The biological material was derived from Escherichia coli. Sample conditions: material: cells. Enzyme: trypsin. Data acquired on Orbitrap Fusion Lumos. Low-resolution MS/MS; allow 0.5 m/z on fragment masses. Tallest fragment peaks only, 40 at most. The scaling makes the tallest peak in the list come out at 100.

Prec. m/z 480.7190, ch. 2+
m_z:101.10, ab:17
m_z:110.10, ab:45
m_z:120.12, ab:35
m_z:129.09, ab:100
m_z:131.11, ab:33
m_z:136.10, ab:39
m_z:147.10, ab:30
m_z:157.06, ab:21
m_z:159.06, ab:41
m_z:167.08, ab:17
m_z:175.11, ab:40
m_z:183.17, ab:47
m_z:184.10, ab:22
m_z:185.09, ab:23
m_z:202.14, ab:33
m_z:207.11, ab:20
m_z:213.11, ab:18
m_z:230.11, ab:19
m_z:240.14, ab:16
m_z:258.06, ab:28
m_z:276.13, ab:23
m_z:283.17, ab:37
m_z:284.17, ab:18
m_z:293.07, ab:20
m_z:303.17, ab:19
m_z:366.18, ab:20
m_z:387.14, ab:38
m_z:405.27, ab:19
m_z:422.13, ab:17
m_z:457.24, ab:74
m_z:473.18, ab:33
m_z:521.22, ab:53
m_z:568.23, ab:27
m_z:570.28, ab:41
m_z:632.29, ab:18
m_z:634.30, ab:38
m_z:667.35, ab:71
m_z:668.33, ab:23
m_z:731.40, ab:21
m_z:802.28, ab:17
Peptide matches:
  ASSFYEEK - confident, 99%
Modifications: none
Theoretical neutral mass: 959.4236 Da
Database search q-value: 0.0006
Protein match: Uncharacterized HTH-type transcriptional regulator YdjF (ydjF, P77721)
Protein positions: 73-80
Taxon: Escherichia coli
Stretches of unproven order: A1-S2, S3-F4
Assignments: 120.12: immonium F; 129.09: y1-H2O; 131.11: a2; 136.10: immonium Y; 147.10: y1; 159.06: b2; 258.06: y2-H2O; 276.13: y2; 405.27: y3; 568.23: y4; 667.35: b6-H2O; 668.33: b6-H2O isotope; 802.28: y6